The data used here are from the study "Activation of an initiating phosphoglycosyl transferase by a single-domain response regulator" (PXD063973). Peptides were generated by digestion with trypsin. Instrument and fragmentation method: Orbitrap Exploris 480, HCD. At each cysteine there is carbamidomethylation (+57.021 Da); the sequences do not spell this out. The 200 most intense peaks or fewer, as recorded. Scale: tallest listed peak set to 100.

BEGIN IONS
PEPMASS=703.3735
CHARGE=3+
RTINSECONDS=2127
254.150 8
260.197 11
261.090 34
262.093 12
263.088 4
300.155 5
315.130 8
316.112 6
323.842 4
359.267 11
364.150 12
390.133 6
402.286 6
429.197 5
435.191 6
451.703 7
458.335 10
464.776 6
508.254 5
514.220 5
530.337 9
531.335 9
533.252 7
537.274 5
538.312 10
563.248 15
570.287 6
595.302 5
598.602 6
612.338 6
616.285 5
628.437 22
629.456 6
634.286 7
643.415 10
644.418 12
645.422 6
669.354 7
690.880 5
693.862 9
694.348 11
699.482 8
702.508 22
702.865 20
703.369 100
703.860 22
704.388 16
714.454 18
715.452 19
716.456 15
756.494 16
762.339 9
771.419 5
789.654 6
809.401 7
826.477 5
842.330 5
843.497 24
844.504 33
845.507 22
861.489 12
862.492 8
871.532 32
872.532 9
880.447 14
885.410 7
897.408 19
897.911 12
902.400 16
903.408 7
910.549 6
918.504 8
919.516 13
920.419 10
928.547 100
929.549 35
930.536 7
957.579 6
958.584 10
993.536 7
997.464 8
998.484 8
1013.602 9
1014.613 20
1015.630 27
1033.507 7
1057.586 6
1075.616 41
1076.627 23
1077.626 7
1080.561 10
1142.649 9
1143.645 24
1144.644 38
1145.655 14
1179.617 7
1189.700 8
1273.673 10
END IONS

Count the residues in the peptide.
It has 21 residues.

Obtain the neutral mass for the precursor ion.
From (m/z − 1.00728) × 3 we get 2107.099 Da.

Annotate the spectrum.
y2 (260.197), internal DAQ (315.130), y3 (359.267), b3 (364.150), b4 (435.191), y4 (458.335), y10^2 (464.776), y11^2 (538.312), b5 (563.248), b6-H2O (616.285), y6 (628.437), b6 (634.286), y7 (699.482), p^3 (703.369), y8 (756.494), b7 (762.339), y9 (871.532), y9 isotope (872.532), b9-H2O (902.400), b9-H2O isotope (903.408), b9 (920.419), y10 (928.547), y10 isotope (929.549), b10 (1033.507), y11 (1075.616), y11 isotope (1076.627), y11 2nd isotope (1077.626)

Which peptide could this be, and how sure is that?
TFDAQAQGTLFGN(deam)GAGLVVLK
Certainty: 99%

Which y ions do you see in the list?
y2, y3, y4, y6, y7, y8, y9, y10 and y11.